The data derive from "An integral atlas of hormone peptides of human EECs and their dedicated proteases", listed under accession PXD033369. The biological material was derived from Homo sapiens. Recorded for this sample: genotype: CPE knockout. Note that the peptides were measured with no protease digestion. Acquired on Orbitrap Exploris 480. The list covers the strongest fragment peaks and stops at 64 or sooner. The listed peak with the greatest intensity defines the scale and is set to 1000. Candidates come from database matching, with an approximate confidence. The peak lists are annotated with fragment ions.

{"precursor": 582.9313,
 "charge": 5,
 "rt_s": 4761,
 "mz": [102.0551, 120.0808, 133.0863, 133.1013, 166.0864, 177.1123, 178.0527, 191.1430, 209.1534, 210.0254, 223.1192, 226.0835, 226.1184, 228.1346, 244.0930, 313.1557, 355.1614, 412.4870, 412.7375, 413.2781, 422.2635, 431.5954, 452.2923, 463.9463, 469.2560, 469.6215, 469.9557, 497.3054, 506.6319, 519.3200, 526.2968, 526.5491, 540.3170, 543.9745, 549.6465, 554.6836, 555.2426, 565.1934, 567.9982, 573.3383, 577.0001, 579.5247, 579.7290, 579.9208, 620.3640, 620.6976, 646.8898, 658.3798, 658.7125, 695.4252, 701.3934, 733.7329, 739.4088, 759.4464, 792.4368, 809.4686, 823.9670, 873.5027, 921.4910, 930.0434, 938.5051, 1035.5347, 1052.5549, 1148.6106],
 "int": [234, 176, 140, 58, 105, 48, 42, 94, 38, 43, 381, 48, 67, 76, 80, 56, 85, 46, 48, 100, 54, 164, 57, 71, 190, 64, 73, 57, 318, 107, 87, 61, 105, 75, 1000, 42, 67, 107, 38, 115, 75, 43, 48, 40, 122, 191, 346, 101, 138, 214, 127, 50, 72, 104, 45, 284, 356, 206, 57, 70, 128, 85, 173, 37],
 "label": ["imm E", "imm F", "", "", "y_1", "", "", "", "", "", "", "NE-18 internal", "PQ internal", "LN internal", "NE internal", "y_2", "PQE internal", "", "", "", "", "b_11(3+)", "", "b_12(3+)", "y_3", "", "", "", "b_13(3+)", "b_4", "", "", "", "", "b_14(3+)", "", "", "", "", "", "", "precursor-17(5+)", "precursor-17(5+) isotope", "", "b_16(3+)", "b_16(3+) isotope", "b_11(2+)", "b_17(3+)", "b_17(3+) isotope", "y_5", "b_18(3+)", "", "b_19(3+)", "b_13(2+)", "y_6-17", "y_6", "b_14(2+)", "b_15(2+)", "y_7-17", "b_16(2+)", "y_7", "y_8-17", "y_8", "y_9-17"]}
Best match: RPKHPIKHQGLPQEVLNENLLRFF (99%)
Monoisotopic mass: 2909.6140 Da | Share of listed intensity explained: 72% | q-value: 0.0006 | Protein: Alpha-S1-casein (CSN1S1, P02662) | Species: Bos taurus | Measured neutral mass: 2909.620 Da | Order not shown by the fragments: R1-H4, P5-L11